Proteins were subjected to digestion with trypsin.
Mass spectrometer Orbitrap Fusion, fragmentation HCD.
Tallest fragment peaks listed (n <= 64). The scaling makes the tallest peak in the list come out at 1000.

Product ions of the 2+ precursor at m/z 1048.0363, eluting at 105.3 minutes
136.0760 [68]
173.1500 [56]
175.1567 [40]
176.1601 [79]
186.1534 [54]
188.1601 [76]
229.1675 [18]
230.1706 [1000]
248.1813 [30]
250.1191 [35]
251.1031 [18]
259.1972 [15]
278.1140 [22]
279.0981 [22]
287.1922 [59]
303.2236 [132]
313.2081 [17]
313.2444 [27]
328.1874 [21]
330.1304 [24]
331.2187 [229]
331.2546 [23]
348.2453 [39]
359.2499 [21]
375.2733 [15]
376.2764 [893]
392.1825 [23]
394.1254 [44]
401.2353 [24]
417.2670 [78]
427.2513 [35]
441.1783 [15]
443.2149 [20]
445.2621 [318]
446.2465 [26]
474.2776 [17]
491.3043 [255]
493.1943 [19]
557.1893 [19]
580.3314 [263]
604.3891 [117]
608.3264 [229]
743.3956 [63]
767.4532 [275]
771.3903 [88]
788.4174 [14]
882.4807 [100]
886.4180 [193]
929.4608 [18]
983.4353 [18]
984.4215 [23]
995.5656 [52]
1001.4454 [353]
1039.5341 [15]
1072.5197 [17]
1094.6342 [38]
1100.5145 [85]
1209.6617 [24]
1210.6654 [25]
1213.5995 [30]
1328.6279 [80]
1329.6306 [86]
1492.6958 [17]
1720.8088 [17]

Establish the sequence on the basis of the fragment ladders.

Neutral mass 2094.058 Da (precursor m/z 1048.0363, 2+).

y ladder as read from the C-terminus, with water plus a proton (19.018) as the base:
y1 376.2764: +357.2586 = K(+229.16)
y2 491.3043: +115.0279 = D
y3 604.3891: +113.0848 = L/I
y4 767.4532: +163.0641 = Y
y5 882.4807: +115.0275 = D
y6 995.5656: +113.0849 = L/I
y7 1094.6342: +99.0686 = V
y8 1209.6617: +115.0275 = D
Beyond the last y ion, up to the whole peptide (MH+): 885.40 = an unread stretch

b ions in order from the N-terminus, measured from a proton (1.007):
b1 331.2187: +330.2114 = T with the terminal +229.16
b2 445.2621: +114.0434 = N
b3 608.3264: +163.0643 = Y
b4 771.3903: +163.0639 = Y
b5 886.4180: +115.0277 = D
b6 1001.4454: +115.0274 = D
b7 1100.5145: +99.0691 = V
b8 1213.5995: +113.0850 = L/I
b9 1328.6279: +115.0284 = D

So the match is [TMT6plex]-TNYYDDVIDYIDK[TMT6plex], and its mass works out to 2094.056 Da. Telling L from I takes more than these masses.

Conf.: high, 99%
Ions assigned:
  376.2764 y_1
  491.3043 y_2
  604.3891 y_3
  767.4532 y_4
  882.4807 y_5
  995.5656 y_6
  1094.6342 y_7
  1209.6617 y_8
  331.2187 b_1
  445.2621 b_2
  608.3264 b_3
  771.3903 b_4
  886.4180 b_5
  1001.4454 b_6
  1100.5145 b_7
  1213.5995 b_8
  1328.6279 b_9
  359.2499 y_1-17
  474.2776 y_2-17
  427.2513 b_2-18
  983.4353 b_6-18
  984.4215 b_6-17
  303.2236 a_1
  417.2670 a_2
  580.3314 a_3
  743.3956 a_4
  1072.5197 a_7
  1039.5341 parent-17^2
  250.1191 internal NY-28
  251.1031 internal YD-28
  278.1140 internal NY
  279.0981 internal YD
  328.1874 internal DVI
  330.1304 internal DDV
  392.1825 internal IDY
  394.1254 internal YDD
  441.1783 internal NYY
  443.2149 internal DDVI
  493.1943 internal YDDV
  557.1893 internal YYDD
  136.0760 Imm-Y
  230.1706 intact tag
  1210.6654 y_8 M+1
  1329.6306 b_9 M+1